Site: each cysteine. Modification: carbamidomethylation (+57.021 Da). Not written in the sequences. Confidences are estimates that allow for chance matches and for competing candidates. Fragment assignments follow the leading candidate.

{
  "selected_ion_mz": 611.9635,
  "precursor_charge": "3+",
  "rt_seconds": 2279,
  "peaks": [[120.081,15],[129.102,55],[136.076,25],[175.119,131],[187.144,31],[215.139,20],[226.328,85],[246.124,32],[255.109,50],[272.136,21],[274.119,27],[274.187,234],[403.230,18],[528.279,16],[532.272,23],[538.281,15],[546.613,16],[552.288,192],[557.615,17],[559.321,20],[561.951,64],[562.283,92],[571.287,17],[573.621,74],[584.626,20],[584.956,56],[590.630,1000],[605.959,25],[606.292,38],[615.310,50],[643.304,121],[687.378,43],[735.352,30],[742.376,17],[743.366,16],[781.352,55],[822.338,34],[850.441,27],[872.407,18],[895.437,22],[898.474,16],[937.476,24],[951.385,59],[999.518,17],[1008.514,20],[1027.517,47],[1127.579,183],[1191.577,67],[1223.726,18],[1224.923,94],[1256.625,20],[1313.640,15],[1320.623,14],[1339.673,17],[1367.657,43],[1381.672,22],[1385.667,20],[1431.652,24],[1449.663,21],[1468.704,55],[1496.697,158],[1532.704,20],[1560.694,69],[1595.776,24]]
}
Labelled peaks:
175.119  y1+
255.109  b2-NH3+
272.136  b2+
274.187  y2+
403.230  y3+
528.279  RLEE internal
532.272  y4+
573.621  y13+++
590.630  precursor-CH4SO+++
605.959  precursor-H2O+++
606.292  precursor-NH3+++
615.310  a5+
643.304  b5+
742.376  b6+
743.366  y6-CH4SO+
872.407  y7-CH4SO+
898.474  b7+
999.518  a8+
1027.517  b8+
1127.579  y9-CH4SO+
1191.577  y9+
1256.625  y10-CH4SO+
1320.623  y10+
1367.657  b11-CH4SO+
1385.667  y11-CH4SO+
1431.652  b11+
1449.663  y11+
1496.697  b12-CH4SO+
1532.704  a12+
1560.694  b12+
1595.776  b13-CH4SO+
Call: DRLEEVREQM[Oxidation]EEVR
How sure: very strong
Precursor neutral mass: 1832.869 Da

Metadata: The biological material was derived from Rattus norvegicus. The study asks how androgen deprivation by orchiectomy changes the visual cortex proteome of male Brown Norway rats. It also tests whether brain-targeted estradiol delivery from DHED prodrug eye drops reverses these changes. The discovery comparison is intact (naive) versus orchiectomized rats, n=5 each; a second set compares orchiectomized rats given DHED or vehicle eye drops for 21 days. Proteins were proteolysed with trypsin. Data were collected on Orbitrap Exploris 480.